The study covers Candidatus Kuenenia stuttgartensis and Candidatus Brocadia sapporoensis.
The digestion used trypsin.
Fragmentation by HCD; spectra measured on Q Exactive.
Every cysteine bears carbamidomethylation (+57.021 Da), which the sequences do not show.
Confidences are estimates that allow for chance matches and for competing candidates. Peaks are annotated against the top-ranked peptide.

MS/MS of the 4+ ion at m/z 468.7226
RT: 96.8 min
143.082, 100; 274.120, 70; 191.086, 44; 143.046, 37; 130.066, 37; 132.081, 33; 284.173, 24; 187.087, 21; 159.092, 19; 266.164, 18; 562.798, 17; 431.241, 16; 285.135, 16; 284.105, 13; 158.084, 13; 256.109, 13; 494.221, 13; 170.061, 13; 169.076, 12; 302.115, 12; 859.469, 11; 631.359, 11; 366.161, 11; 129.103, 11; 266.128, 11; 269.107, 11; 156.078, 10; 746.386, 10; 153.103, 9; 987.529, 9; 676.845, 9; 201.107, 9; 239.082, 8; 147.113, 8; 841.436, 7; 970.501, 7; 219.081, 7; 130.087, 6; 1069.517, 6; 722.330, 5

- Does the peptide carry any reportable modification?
  None to report.

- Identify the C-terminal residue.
  K (lysine).

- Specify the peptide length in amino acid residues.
  A total of 15 residues.

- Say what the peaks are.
  - y1, 147.113
- y2, 284.173
- y3, 431.241
- y5, 631.359
- y6, 746.386
- y7, 859.469
- y8, 987.529
- y9^2, 562.798
- y11^2, 676.845
- b2, 302.115
- y1-18, 129.103
- y1-17, 130.087
- y2-18, 266.164
- y8-17, 970.501
- b2-18, 284.105
- a2, 274.120
- int PMH, 366.161
- int PMHQ, 494.221
- int PMHQLD, 722.330
- imm. W, 159.092

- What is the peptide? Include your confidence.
  DWSMPMHQLDSLFHK - 0.99

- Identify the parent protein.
  Nitrite oxidoreductase subunit A (narG, Q1PZD8, Kuenenia stuttgartiensis), residues 1062 to 1076 (shared; other genes: 2).

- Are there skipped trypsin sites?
  No, none.

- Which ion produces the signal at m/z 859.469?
  m/z 859.469 represents y7, namely the last 7 residues (LDSLFHK), charge 1+.

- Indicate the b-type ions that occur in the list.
  b2.